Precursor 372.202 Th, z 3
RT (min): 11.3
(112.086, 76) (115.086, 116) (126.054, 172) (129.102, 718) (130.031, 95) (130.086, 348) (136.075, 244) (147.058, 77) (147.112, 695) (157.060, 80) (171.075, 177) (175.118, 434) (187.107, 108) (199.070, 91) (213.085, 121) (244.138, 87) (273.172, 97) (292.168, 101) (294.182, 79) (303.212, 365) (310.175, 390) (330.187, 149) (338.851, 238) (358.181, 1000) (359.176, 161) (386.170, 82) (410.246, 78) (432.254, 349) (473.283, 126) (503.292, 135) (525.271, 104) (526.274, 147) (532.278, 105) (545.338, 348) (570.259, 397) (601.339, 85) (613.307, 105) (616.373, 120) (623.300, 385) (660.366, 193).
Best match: RSNPDLEKR - secure, 99%
Modifications: none
Chemical formula: C45H79N17O16
Monoisotopic mass: 1113.5891 Da
Intensity explained: 39%
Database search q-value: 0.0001
Precursor neutral mass: 1113.584 Da
Fragment annotation: 112.09 = imm. R-NH3 | 175.12 = y1 | 244.14 = b2 | 273.17 = y4++ | 303.21 = y2 | 330.19 = a3 | 358.18 = b3 | 432.25 = y3 | 545.34 = y4 | 570.26 = b5 | 660.37 = y5

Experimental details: Origin (species): Homo sapiens. The study looks for interaction partners that may mediate oncogenesis driven by the FGFR3-TACC3 fusion in lung cancer. FLAG immunoprecipitates from A549 cells expressing FGFR3 or one of two FGFR3-TACC3 fusion variants (FTS, FTL) were analysed by label-free quantitative proteomics. Experimental condition: strain: A549; material: cell lysate immunoprecipitate; extract: anti-FLAG immunoprecipitation. The proteins were cleaved with trypsin. Precursors were fragmented using HCD; instrument: Orbitrap Exploris 480.